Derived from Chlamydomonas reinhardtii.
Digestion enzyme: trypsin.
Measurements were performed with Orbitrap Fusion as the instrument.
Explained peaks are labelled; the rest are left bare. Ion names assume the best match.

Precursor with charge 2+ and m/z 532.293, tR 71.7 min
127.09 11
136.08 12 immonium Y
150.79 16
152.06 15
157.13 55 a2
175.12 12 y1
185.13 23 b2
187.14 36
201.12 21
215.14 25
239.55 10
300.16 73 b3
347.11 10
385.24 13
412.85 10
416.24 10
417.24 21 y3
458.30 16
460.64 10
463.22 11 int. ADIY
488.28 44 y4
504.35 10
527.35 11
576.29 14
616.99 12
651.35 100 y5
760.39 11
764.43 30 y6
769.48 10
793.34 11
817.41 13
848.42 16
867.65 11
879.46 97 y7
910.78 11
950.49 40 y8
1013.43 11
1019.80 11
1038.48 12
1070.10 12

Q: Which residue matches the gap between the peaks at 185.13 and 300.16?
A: The spacing of 115.03 matches aspartate (D), whose residue mass is 115.03.

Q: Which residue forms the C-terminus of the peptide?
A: It is arginine (R).

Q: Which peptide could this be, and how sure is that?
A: LADIYAIER
Confidence: very high, 99%
Alternatives: none found

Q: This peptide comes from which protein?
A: UBC core domain-containing protein (CHLRE_12g510300v5, A0A2K3D2N2), residues 894 to 902.

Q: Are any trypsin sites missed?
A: None present.

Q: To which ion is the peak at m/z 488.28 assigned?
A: The m/z 488.28 peak is y4, meaning the last 4 residues (AIER), charge 1+.